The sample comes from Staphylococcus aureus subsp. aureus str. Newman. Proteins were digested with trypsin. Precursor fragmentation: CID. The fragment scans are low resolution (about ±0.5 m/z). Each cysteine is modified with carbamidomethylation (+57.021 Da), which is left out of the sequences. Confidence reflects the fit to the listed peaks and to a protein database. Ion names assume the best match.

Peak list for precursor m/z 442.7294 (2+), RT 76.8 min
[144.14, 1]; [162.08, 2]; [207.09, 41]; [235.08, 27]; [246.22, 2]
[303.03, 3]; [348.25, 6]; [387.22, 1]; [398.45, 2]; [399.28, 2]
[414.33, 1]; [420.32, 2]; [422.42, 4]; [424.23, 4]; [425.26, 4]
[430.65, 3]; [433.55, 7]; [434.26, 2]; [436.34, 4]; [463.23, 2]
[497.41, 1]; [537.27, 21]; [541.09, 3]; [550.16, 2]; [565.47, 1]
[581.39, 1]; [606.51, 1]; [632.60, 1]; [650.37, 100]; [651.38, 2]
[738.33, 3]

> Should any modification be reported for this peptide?
No, there is none to report.

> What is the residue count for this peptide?
Residue count: 7.

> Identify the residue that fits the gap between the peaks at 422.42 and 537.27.
The interval measures 114.85 and matches aspartate (D), residue mass 115.03.

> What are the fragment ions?
650.37 [y5]; 207.09 [a2]; 235.08 [b2]; 537.27 [y4]; 348.25 [b3]; 422.42 [y3]; 738.33 [b6]; 651.38 [y5+i]; 463.23 [b4]

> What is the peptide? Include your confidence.
SFLDFQK
Confidence: 99%

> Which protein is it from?
Protein-disulfide isomerase (dsbA, A0A0H3KAA7), residues 99 to 105.